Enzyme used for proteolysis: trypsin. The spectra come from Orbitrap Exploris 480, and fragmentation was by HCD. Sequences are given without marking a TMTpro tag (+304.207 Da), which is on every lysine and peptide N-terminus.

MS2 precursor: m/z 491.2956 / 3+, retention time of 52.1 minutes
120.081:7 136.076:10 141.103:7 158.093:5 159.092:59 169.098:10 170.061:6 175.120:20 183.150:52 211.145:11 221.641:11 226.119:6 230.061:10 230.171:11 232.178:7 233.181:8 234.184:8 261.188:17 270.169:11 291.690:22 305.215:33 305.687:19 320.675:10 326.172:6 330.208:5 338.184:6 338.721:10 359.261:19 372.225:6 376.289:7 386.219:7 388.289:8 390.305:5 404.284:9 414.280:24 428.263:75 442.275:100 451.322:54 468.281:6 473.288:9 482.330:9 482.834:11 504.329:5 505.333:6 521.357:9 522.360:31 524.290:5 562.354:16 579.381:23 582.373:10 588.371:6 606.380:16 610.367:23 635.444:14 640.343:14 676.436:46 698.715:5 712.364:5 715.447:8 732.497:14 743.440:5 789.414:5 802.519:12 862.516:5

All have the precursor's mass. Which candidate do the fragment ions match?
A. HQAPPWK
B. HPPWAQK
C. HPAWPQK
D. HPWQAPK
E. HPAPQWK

The answer is C. Count of matched b and y ions: 3 for A, 5 for B, 10 for C, 4 for D and 7 for E.

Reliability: highly likely, 95%
Marked peaks: b1 = 442.275, imm. W = 159.092, y1 = 451.322, y3 = 676.436, intact tag = 305.215, a1 = 414.280, y2 = 579.381, b3 = 610.367, b3^2 = 305.687, y2-17 = 562.354, b2^2 = 270.169, b1^2 = 221.641, y3^2 = 338.721, a3 = 582.373, int(PA) = 169.098, int(PA-28) = 141.103, int(PQ) = 226.119, y3-17^2 = 330.208, y4 = 862.516